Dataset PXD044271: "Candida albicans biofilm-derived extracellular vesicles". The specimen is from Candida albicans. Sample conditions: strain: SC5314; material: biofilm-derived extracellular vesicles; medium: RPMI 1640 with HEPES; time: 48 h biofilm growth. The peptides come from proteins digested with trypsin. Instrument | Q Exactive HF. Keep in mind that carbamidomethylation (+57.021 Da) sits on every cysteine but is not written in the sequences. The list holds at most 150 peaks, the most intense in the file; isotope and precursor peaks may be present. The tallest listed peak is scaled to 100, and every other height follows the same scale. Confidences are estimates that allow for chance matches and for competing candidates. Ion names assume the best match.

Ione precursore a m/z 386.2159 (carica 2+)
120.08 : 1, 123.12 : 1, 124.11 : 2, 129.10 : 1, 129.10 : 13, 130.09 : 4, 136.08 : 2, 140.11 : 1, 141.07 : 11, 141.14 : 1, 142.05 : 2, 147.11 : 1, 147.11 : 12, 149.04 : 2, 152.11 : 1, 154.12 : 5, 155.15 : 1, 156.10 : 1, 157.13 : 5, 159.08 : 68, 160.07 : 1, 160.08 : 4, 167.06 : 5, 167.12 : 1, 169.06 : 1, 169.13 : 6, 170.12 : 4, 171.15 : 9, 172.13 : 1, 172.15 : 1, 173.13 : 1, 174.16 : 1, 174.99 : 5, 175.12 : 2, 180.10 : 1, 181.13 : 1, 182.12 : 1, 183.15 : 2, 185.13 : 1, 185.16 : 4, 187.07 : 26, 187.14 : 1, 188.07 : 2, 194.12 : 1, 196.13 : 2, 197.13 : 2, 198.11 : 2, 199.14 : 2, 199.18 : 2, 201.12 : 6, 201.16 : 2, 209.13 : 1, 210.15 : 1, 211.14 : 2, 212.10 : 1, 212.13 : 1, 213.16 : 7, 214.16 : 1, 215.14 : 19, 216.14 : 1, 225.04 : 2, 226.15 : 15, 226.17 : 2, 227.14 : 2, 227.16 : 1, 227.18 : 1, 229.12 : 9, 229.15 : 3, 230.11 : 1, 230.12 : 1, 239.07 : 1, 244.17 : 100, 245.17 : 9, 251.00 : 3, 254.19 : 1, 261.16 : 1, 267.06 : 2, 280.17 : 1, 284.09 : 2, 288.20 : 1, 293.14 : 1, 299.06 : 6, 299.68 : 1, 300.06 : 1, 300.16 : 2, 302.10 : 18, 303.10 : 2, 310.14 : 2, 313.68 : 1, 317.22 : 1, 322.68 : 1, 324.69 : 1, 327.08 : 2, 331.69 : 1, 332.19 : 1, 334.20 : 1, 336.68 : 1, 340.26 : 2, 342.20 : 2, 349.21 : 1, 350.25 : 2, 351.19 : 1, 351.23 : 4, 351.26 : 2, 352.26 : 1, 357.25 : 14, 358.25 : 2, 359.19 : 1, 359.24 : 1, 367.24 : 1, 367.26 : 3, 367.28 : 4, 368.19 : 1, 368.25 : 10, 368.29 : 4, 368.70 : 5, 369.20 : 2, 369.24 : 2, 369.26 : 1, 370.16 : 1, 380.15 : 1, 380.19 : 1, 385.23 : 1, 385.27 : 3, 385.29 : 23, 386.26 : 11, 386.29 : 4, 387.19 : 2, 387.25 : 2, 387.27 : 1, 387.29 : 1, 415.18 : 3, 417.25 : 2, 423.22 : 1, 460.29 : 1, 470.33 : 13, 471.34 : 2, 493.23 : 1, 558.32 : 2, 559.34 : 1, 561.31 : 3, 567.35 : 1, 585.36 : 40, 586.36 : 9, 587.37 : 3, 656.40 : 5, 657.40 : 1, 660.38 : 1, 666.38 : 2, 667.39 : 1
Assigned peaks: 147.11 y1+ +K, 244.17 y2+ +P, 357.25 y3+ +L, 470.33 y4+ +L, 585.36 y5+ +D, 656.40 y6+ +A, 187.07 b2+ +DA, 302.10 b3+ +D, 415.18 b4+ +L, 129.10 y1-H2O+, 130.09 y1-NH3+, 226.15 y2-H2O+, 227.14 y2-NH3+, 567.35 y5-H2O+, 169.06 b2-H2O+, 284.09 b3-H2O+, 159.08 a2+, 387.19 a4+, 183.15 internal LP-CO, 199.18 internal LL-CO, 201.12 internal DL-CO, 211.14 internal LP, 227.18 internal LL, 229.12 internal DL, 300.16 internal ADL, 342.20 internal DLL, 160.08 a2+ iso1, 188.07 b2+ iso1, 227.16 y2-H2O+ iso1, 230.12 internal DL iso1, 245.17 y2+ iso1, 303.10 b3+ iso1, 358.25 y3+ iso1, 471.34 y4+ iso1, 586.36 y5+ iso1, 587.37 y5+ iso2, 657.40 y6+ iso1
Best match: DADLLPK
Match probability: 0.99
PTMs: none
Elemental formula: C34H58N8O12
Intensity explained: 59%
Bond coverage: 6 of 6
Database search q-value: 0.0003
From protein: Glutamate decarboxylase (GAD1, A0A1D8PF79)
Protein's organism: Candida albicans
Residues the ladder does not order: none